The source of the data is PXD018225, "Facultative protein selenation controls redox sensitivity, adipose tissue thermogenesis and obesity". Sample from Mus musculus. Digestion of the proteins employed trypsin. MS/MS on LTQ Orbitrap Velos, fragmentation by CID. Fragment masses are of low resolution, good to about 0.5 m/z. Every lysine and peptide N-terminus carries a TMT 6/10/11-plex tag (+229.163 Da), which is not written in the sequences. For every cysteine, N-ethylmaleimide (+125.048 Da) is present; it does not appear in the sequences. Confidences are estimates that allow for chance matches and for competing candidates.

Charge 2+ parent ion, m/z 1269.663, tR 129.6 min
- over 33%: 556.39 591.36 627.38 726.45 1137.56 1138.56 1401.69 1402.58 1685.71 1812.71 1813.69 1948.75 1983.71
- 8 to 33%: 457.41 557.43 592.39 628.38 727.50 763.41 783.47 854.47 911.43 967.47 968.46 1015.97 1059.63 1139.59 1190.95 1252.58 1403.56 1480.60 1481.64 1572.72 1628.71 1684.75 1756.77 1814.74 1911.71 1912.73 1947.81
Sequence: NIVAVGAGFCDGLGFGDNTK
Match confidence: 99%
Elemental formula: C107[13C]8H178N26[15N]2O34S
Calculated mass: 2537.2990 Da
Matched intensity: 62%
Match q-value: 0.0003
Protein: Glycerol-3-phosphate dehydrogenase [NAD(+)], cytoplasmic (Gpd1, P13707)
Position in protein: 205-224
Organism: Mus musculus
Precursor neutral mass: 2537.311 Da
Stretches of unproven order: N1-I2, G12-L13, G16-D17, N18-K20
Labelled peaks: b2 457.41 | b3 556.39 | b3 iso1 557.43 | y3 591.36 | y3 iso1 592.39 | b4 627.38 | b4 iso1 628.38 | b5 726.45 | b5 iso1 727.50 | y5 763.41 | b6 783.47 | b7 854.47 | b8 911.43 | y7 967.47 | y7 iso1 968.46 | y9 1137.56 | y9 iso1 1138.56 | y10 1252.58 | b11 1401.69 | y11 1480.60 | y11 iso1 1481.64 | b14 1628.71 | y13 1684.75 | y15 1812.71 | y16 1911.71 | b17 1947.81